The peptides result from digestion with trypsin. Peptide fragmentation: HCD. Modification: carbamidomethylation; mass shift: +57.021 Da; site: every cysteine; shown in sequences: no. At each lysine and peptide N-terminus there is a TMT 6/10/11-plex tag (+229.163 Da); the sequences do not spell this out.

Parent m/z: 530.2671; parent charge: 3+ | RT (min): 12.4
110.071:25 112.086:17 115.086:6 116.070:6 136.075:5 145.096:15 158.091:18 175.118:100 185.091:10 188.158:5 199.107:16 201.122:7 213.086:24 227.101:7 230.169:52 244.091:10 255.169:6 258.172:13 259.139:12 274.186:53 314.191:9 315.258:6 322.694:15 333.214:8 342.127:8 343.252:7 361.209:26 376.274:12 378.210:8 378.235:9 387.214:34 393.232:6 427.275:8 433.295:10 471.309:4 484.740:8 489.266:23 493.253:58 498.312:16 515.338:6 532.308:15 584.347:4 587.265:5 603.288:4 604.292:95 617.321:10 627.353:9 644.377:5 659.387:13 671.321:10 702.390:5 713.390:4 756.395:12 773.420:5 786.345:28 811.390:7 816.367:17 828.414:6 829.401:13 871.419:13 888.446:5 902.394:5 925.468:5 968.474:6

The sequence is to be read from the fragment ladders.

Taking the precursor at m/z 530.2671 with its charge of 3+, we get a neutral mass of 1587.779 Da.

The y-ion series, read from the C-terminus, with a start of 19.018 (water plus a proton):
y1 175.118: +156.100 = R
y 515.338: +340.220 = a gap of unknown composition
y 644.377: +129.039 = E
y 773.420: +129.043 = E
y 888.446: +115.026 = D
From the last y ion to the intact peptide (MH+): 700.34 = a gap of unknown composition

b series, reading in from the N-terminus, initial value a proton (1.007):
b1 361.209: +360.202 = M with the terminal +229.16
b2 489.266: +128.057 = Q
b3 604.292: +115.026 = D
b5 816.367: +212.075 = a gap consistent with D + P

Joining the ladders at b 604.292 and y 888.446: 97.06 = P

That gives MQDPDEE(340.220 Da)R; these steps do not settle the rest.

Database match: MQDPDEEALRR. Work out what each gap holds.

340.220 Da is ALR, whose residues add up to 340.222.
Calculated mass 1587.788 Da; observed 1587.779 Da.

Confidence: 0.99
Peak identities: 112.086 imm R-NH3, 158.091 y1-NH3, 175.118 y1, 185.091 int. DP-CO, 213.086 int. DP, 230.169 tag ion, 244.091 int. QD, 258.172 y4^2+, 314.191 y2-NH3, 322.694 y5^2+, 333.214 a1, 342.127 int. PDE, 361.209 b1, 378.210 y6-H2O^2+, 387.214 y6^2+, 427.275 y3-NH3, 484.740 y8-NH3^2+, 489.266 b2, 493.253 y8^2+, 498.312 y4-NH3, 515.338 y4, 587.265 b3-NH3, 604.292 b3, 627.353 y5-NH3, 644.377 y5, 756.395 y6-NH3, 773.420 y6, 816.367 b5, 871.419 y7-NH3, 888.446 y7, 968.474 y8-NH3